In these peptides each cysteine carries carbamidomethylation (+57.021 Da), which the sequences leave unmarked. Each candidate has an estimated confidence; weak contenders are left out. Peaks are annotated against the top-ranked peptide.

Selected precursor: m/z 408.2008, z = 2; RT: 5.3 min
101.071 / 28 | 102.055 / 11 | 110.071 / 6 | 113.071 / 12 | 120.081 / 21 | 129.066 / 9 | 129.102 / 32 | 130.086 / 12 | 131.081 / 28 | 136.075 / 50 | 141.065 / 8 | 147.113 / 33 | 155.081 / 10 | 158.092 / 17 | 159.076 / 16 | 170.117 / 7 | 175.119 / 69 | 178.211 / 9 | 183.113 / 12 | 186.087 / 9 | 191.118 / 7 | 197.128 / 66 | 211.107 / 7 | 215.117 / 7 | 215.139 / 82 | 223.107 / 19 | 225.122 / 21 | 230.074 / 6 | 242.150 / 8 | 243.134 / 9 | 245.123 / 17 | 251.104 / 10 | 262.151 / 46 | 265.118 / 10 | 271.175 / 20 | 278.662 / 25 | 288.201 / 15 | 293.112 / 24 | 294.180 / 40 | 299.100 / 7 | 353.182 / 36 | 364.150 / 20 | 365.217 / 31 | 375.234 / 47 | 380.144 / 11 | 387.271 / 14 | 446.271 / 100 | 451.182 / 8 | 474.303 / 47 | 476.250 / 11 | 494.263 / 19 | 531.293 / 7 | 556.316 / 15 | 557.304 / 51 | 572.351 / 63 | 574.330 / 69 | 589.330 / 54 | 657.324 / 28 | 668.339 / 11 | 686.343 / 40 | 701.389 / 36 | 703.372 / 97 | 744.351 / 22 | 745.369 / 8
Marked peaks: y1 at 147.113 | y2 at 294.180 | y3 at 365.217 | y4 at 494.263 | y5 at 657.324 | y6 at 744.351 | b2 at 159.076 | b4 at 451.182 | y1-H2O at 129.102 | y1-NH3 at 130.086 | y4-H2O at 476.250 | b2-H2O at 141.065 | a2 at 131.081 | E immonium at 102.055 | F immonium at 120.081 | Y immonium at 136.075
Peptide candidates:
1) ASYEAFK 99%
Modifications: none
Formula: C38H54N8O12
Precursor mass error: +1.1 ppm
Observed mass: 814.387 Da
Order not fixed by the main ion series: none

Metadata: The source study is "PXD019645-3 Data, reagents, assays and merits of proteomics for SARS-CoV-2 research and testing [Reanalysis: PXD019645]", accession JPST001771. Sample details: material: cells. The proteins were cleaved with trypsin. The data come from Orbitrap Fusion Lumos.